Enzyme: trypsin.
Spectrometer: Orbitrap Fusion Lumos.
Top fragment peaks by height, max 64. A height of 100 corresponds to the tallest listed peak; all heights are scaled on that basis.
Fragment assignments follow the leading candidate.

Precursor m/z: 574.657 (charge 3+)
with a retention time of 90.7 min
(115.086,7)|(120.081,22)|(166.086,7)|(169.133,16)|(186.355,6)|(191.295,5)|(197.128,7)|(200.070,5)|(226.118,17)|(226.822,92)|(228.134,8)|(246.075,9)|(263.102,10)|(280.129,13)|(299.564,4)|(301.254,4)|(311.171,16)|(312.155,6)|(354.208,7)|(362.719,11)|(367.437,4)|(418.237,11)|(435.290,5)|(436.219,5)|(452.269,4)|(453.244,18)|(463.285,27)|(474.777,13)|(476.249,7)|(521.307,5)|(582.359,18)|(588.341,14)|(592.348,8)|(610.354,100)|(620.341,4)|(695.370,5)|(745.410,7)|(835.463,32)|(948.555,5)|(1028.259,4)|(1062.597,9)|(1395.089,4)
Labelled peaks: {"166.086": "y1", "280.129": "y2", "476.249": "y4", "463.285": "b2", "610.354": "b3", "835.463": "b5", "948.555": "b6", "1062.597": "b7", "263.102": "y2-NH3", "592.348": "b3-H2O", "435.290": "a2", "582.359": "a3", "169.133": "internal PV-CO", "197.128": "internal PV", "226.118": "internal PQ", "228.134": "internal LN", "311.171": "internal PVN", "453.244": "internal PQLN", "120.081": "imm. F"}
First choice: [TMTpro]-GTFPQLNLAPVNF, 99%
Calculated monoisotopic mass: 1720.9473 Da; Bonds covered: 8 of 12; Specificity: one end was not made by the enzyme